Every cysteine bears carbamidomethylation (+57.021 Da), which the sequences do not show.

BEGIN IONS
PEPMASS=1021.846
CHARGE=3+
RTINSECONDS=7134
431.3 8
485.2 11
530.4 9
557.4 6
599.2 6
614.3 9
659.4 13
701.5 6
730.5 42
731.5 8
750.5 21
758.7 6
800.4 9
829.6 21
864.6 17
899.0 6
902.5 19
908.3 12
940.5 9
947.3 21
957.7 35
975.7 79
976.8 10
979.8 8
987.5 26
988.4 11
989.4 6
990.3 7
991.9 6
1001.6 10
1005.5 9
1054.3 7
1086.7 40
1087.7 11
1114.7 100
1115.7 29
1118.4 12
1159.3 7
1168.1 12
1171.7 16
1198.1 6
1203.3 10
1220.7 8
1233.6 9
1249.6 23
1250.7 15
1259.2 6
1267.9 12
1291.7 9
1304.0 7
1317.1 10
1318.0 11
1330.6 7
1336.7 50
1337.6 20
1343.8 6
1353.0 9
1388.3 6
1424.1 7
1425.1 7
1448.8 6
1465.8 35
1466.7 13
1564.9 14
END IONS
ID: IGDGQQRFIVGPCAVESYEQVAEVAAAAK
Confidence in the match: secure, 99%
Mods: only the fixed ones
Theoretical neutral mass: 3062.5131 Da
Explained intensity: 76%
Cleavages seen: 18 of 28
From protein: Protein AroA(G) (aroA, P39912)
Observed mass: 3062.516 Da
Identified fragments: y(5) at 431.3, y(6) at 530.4, b(6) at 599.2, y(7) at 659.4, y(8) at 730.5, y(8) 13C at 731.5, b(14)++ at 750.5, b(15)++ at 800.4, y(9) at 829.6, b(16)++ at 864.6, b(8) at 902.5, y(10)-NH3 at 940.5, y(18)++ at 947.3, y(10) at 957.7, y(19)++ at 975.7, b(19)++ at 1054.3, y(11) at 1086.7, y(11) 13C at 1087.7, b(10) at 1114.7, b(10) 13C at 1115.7, b(20)++ at 1118.4, b(11) at 1171.7, b(22)++ at 1203.3, y(23)++ at 1233.6, y(12) at 1249.6, b(23)++ at 1267.9, b(24)++ at 1317.1, y(13) at 1336.7, y(13) 13C at 1337.6, b(25)-H2O++ at 1343.8, b(25)++ at 1353.0, b(26)++ at 1388.3, b(27)++ at 1424.1, y(14)-NH3 at 1448.8, y(14) at 1465.8, y(14) 13C at 1466.7, y(15) at 1564.9

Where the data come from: Derived from Bacillus subtilis subsp. subtilis str. 168. Sample conditions: strain: 168 trp+; material: cells; extract: Lys-C digest; method: LTQ Orbitrap Elite, CID. Which fragmentation method? CID. Fragment m/z values are accurate only to about 0.5.